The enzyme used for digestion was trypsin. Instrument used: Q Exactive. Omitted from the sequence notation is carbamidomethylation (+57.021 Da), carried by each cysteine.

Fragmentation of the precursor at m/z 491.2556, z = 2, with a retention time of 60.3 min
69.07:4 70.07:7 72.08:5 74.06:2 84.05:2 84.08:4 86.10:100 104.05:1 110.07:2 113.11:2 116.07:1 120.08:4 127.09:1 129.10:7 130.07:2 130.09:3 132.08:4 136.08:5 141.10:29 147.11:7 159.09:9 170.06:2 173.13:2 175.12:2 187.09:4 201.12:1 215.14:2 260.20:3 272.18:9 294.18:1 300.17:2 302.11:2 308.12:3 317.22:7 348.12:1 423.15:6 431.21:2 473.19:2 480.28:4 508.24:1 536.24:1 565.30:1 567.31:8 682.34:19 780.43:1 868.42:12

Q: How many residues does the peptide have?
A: It contains 8 residues.

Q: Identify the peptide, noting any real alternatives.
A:
1) IWDSYGLK, confident

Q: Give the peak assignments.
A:
mz,ion
84.08,immonium K-NH3
86.10,immonium L/I
129.10,y1-H2O
130.09,y1-NH3
136.08,immonium Y
147.11,y1
159.09,immonium W
260.20,y2
272.18,a2
300.17,b2
302.11,internal WD
308.12,internal SYG
317.22,y3
423.15,internal DSYG
480.28,y4
567.31,y5
682.34,y6
868.42,y7

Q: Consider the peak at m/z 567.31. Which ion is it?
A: The peak at m/z 567.31 belongs to y5, i.e. the last 5 residues (SYGLK), charge 1+.

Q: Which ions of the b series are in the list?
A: b2.

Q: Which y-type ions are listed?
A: y1, y2, y3, y4, y5, y6 and y7.